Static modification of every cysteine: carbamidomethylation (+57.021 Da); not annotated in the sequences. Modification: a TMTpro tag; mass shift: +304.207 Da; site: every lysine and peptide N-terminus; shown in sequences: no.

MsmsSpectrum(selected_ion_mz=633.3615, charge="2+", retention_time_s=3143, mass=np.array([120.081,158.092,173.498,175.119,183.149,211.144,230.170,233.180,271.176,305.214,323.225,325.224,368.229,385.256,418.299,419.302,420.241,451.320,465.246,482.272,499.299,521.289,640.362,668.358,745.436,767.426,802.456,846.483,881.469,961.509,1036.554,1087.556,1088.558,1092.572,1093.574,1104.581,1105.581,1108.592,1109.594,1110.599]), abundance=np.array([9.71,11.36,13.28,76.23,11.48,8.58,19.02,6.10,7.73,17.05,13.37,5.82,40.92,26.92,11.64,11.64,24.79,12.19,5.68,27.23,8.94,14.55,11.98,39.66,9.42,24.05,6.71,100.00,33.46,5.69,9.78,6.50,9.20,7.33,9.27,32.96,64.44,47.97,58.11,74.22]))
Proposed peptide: DFTVNLPR
Posterior probability: 60%
Other contenders: DTFVNLPR, probability 20%; DFTVNPLR, probability 15%
The peaks leave doubt about the order of one residue pair.
Measured neutral mass: 1264.708 Da
Explained peaks for the leading candidate:
* 175.119 = y1
* 385.256 = y3
* 499.299 = y4
* 846.483 = y7
* 420.241 = b1
* 668.358 = b3
* 767.426 = b4
* 881.469 = b5
* 158.092 = y1-NH3
* 368.229 = y3-NH3
* 482.272 = y4-NH3
* 640.362 = a3
* 183.149 = int LP-CO
* 211.144 = int LP
* 120.081 = imm. F
* 305.214 = tag ion

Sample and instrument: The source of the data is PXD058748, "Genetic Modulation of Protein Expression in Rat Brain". Sample: Rattus norvegicus. The protein sample was treated with trypsin for digestion. Spectra from Orbitrap Fusion, fragmentation method HCD.